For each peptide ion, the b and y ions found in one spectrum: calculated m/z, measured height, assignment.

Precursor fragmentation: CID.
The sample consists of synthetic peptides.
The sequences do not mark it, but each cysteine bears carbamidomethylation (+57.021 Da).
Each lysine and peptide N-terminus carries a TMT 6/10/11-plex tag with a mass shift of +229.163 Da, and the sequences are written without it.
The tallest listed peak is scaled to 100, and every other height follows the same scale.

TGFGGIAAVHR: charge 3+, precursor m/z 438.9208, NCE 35
156.593   2 (y2++)
175.119   8 (y1+)
206.127   5 (y3++)
241.645   12 (y4++)
277.164   41 (y5++)
312.178   20 (y2+)
333.706   7 (y6++)
362.217   5 (y7++)
388.239   4 (b2+)
390.727   9 (y8++)
411.246   47 (y3+)
464.262   2 (y9++)
482.283   67 (y4+)
492.772   1 (y10++)
535.308   11 (b3+)
553.320   91 (y5+)
570.822   16 (b10++)
592.329   6 (b4+)
649.351   100 (b5+)
666.405   2 (y6+)
762.435   43 (b6+)
833.472   6 (b7+)
904.509   6 (b8+)
1003.577   3 (b9+)

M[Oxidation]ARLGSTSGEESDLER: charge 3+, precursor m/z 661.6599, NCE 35
417.246   57 (y3+)
619.305   29 (y5+)
748.347   14 (y6+)
783.867   100 (b13++)
904.930   43 (b15++)

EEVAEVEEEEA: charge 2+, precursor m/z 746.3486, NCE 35
348.140   3 (y3+)
359.213   4 (b1+)
477.183   5 (y4+)
488.255   5 (b2+)
587.324   18 (b3+)
606.225   28 (y5+)
658.361   18 (b4+)
705.294   21 (y6+)
787.404   46 (b5+)
834.336   5 (y7+)
886.472   100 (b6+)
905.373   9 (y8+)
1004.442   3 (y9+)
1015.515   50 (b7+)
1133.484   3 (y10+)
1144.557   32 (b8+)
1273.600   22 (b9+)

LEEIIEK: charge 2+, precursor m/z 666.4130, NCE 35
343.254   30 (b1+)
376.276   100 (y1+)
472.297   81 (b2+)
505.318   50 (y2+)
601.339   83 (b3+)
618.402   68 (y3+)
714.424   54 (b4+)
731.486   79 (y4+)
827.508   39 (b5+)
860.529   63 (y5+)
956.550   59 (b6+)
989.572   55 (y6+)

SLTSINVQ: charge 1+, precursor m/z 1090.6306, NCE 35
317.202   1 (b1+)
430.286   5 (b2+)
531.334   9 (b3+)
618.366   18 (b4+)
731.450   28 (b5+)
774.436   1 (y7+)
845.493   60 (b6+)
944.561   100 (b7+)

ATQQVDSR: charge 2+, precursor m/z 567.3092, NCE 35
175.119   3 (y1+)
262.151   61 (y2+)
301.207   2 (b1+)
402.255   2 (b2+)
530.314   4 (b3+)
658.372   8 (b4+)
732.363   1 (y6+)
757.441   6 (b5+)
833.411   2 (y7+)
872.468   100 (b6+)
959.500   6 (b7+)

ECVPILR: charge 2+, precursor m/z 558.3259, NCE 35
175.119   20 (y1+)
288.203   3 (y2+)
359.213   17 (b1+)
401.287   2 (y3+)
498.340   28 (y4+)
519.243   30 (b2+)
597.408   13 (y5+)
618.312   100 (b3+)
715.365   10 (b4+)
757.439   49 (y6+)
828.449   99 (b5+)
941.533   57 (b6+)

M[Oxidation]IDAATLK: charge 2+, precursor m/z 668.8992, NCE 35
331.226   1 (y4++)
376.276   23 (y1+)
377.206   16 (b1+)
489.360   10 (y2+)
490.290   10 (b2+)
590.407   19 (y3+)
605.317   61 (b3+)
661.445   17 (y4+)
676.354   4 (b4+)
732.482   100 (y5+)
747.391   7 (b5+)
847.509   22 (y6+)
848.439   11 (b6+)
960.593   19 (y7+)
961.523   15 (b7+)

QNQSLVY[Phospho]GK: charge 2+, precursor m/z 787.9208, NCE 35
358.229   49 (b1+)
376.276   86 (y1+)
388.201   1 (y4++)
433.297   55 (y2+)
444.743   5 (y5++)
472.272   56 (b2+)
488.259   4 (y6++)
552.289   4 (y7++)
600.330   94 (b3+)
609.310   6 (y8++)
676.327   95 (y3+)
687.362   78 (b4+)
775.395   71 (y4+)
800.446   47 (b5+)
888.479   78 (y5+)
899.515   100 (b6+)
975.511   86 (y6+)
1103.570   16 (y7+)
1142.544   30 (b7+)
1199.566   35 (b8+)
1217.613   67 (y8+)

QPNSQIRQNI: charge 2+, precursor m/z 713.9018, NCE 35
358.229   53 (b1+)
527.304   14 (b7++)
530.305   5 (y4+)
535.291   4 (y9++)
569.324   6 (b3+)
591.333   8 (b8++)
643.389   4 (y5+)
648.354   49 (b9++)
656.357   5 (b4+)
771.447   3 (y6+)
784.415   13 (b5+)
858.479   5 (y7+)
897.499   13 (b6+)
972.522   2 (y8+)
1053.600   6 (b7+)
1069.575   100 (y9+)
1181.659   3 (b8+)

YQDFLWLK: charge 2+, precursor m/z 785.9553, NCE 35
376.276   23 (y1+)
393.234   10 (b1+)
394.765   1 (y4++)
489.360   24 (y2+)
521.292   10 (b2+)
636.319   100 (b3+)
675.439   30 (y3+)
788.523   1 (y4+)
896.472   27 (b5+)
935.592   70 (y5+)
1050.619   11 (y6+)
1082.551   20 (b6+)
1178.677   14 (y7+)
1195.635   17 (b7+)

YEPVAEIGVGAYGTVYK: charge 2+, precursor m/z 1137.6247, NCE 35
376.276   14 (y1+)
393.234   28 (b1+)
522.276   59 (b2+)
539.339   36 (y2+)
619.329   15 (b3+)
622.348   1 (y10++)
638.407   14 (y3+)
678.890   1 (y11++)
718.397   29 (b4+)
739.455   5 (y4+)
778.930   5 (y13++)
789.434   29 (b5+)
796.477   38 (y5+)
828.464   2 (y14++)
876.990   1 (y15++)
918.477   87 (b6+)
941.512   4 (y16++)
959.540   40 (y6+)
1030.577   29 (y7+)
1031.561   83 (b7+)
1087.599   100 (y8+)
1088.583   86 (b8+)
1186.667   17 (y9+)
1187.651   53 (b9+)
1243.688   90 (y10+)
1244.672   46 (b10+)
1315.710   29 (b11+)
1356.772   51 (y11+)
1478.773   18 (b12+)
1485.815   21 (y12+)
1535.794   6 (b13+)
1556.852   33 (y13+)
1636.842   8 (b14+)
1655.921   3 (y14+)
1735.910   16 (b15+)
1752.973   53 (y15+)
1882.016   9 (y16+)
1898.974   9 (b16+)